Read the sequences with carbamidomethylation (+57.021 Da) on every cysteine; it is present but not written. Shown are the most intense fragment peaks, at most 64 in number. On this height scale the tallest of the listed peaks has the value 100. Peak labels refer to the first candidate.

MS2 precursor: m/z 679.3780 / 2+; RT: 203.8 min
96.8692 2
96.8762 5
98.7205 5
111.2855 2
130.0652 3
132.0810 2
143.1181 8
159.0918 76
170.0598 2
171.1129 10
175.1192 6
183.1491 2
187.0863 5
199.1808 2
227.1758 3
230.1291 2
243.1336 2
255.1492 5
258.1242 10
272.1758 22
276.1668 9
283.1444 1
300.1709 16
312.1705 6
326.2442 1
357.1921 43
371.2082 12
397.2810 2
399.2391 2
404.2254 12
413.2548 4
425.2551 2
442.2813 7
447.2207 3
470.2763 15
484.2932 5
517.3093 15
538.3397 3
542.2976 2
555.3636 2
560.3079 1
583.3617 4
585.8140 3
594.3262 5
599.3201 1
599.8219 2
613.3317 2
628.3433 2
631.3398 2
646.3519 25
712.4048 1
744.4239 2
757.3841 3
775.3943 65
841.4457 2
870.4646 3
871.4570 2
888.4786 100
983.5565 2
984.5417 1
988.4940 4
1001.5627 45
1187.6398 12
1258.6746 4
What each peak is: 143.12: a2 | 159.09: Imm-W | 171.11: b2 | 175.12: y1 | 199.18: int(LL-CO) | 227.18: int(LL) | 230.13: int(AW-CO) | 243.13: int(LE) | 258.12: int(AW) | 272.18: int(WL-CO) | 276.17: y2 | 300.17: int(WL) | 357.19: b3 | 371.21: int(AWL) | 404.23: y3 | 413.25: int(WLL) | 442.28: a4 | 470.28: b4 | 484.29: int(AWLL) | 517.31: y4 | 542.30: int(WLLE) | 555.36: a5 | 583.36: b5 | 585.81: y9-NH3++ | 594.33: y9++ | 628.34: y5-H2O | 646.35: y5 | 712.40: b6 | 757.38: y6-H2O | 775.39: y6 | 841.45: b7 | 870.46: y7-H2O | 871.46: y7-NH3 | 888.48: y7 | 983.56: y8-H2O | 984.54: y8-NH3 | 1001.56: y8 | 1187.64: y9 | 1258.67: y10
First choice: VAWLLEELQTR (99%)
Modified residues: none
Molecular formula: C62H100N16O18
Precursor error: +1.0 ppm
Neutral mass: 1356.741 Da
Residues whose order the peaks leave open: none

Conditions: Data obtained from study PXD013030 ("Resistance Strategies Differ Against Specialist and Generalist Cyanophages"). Sample conditions: organism: Synechococcus; treatment: cyanophage infection. The digest was prepared with trypsin. Acquisition: HCD on Q Exactive.